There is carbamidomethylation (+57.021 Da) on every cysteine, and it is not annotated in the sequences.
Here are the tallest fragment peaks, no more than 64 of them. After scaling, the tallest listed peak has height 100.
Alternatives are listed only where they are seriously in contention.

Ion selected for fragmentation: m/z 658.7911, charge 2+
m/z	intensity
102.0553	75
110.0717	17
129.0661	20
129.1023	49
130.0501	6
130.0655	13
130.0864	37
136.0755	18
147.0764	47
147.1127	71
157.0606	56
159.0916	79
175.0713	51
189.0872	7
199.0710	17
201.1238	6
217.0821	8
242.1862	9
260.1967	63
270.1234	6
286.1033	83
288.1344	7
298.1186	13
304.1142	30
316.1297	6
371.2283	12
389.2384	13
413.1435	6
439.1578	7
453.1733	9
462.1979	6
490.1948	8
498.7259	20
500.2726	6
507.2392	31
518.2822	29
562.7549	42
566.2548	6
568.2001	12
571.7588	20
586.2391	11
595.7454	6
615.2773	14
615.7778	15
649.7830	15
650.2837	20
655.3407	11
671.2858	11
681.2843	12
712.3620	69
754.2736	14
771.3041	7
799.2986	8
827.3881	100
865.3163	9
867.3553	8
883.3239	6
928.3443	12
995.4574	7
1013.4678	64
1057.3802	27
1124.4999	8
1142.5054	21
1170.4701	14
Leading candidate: SSEWDGHEELK, probability 99%
Chemical formula: C56H81N15O22
Source protein: Bridging integrator 2 (BIN2, Q9UBW5)
Protein's organism: Homo sapiens
Neutral mass: 1315.568 Da
Order not shown by the fragments: none
Fragment ions:
m/z 147.11: y1 +K
m/z 260.20: y2 +L
m/z 389.24: y3 +E
m/z 518.28: y4 +E
m/z 655.34: y5 +H
m/z 712.36: y6 +G
m/z 827.39: y7 +D
m/z 1013.47: y8 +W
m/z 507.24: y8^2
m/z 1142.51: y9 +E
m/z 571.76: y9^2
m/z 615.28: y10^2 +S
m/z 175.07: b2 +SS
m/z 304.11: b3 +E
m/z 490.19: b4 +W
m/z 799.30: b7 +DGH
m/z 928.34: b8 +E
m/z 1057.38: b9 +E
m/z 1170.47: b10 +L
m/z 129.10: y1-H2O
m/z 130.09: y1-NH3
m/z 242.19: y2-H2O
m/z 371.23: y3-H2O
m/z 500.27: y4-H2O
m/z 995.46: y8-H2O
m/z 498.73: y8-NH3^2
m/z 1124.50: y9-H2O
m/z 562.75: y9-H2O^2
m/z 157.06: b2-H2O
m/z 286.10: b3-H2O
m/z 147.08: a2
m/z 462.20: a4
m/z 771.30: a7
m/z 649.78: precursor-H2O^2
m/z 650.28: precursor-NH3^2
m/z 189.09: int SE-CO
m/z 199.07: int SE-H2O
m/z 217.08: int SE
m/z 288.13: int EW-CO
m/z 298.12: int EW-H2O
m/z 316.13: int EW
m/z 439.16: int DGHE
m/z 453.17: int GHEE
m/z 102.06: imm. E
m/z 110.07: imm. H
m/z 159.09: imm. W
m/z 615.78: y10^2 13C

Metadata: The sample originates from Homo sapiens. Sample details: material: peripheral blood mononuclear cell nuclear extract; treatment: none (nuclear proteome); extract: nuclear extract, FASP digest; method: label-free, SAX fractionation; fraction: SAX pH 4. Fragmentation was carried out by HCD.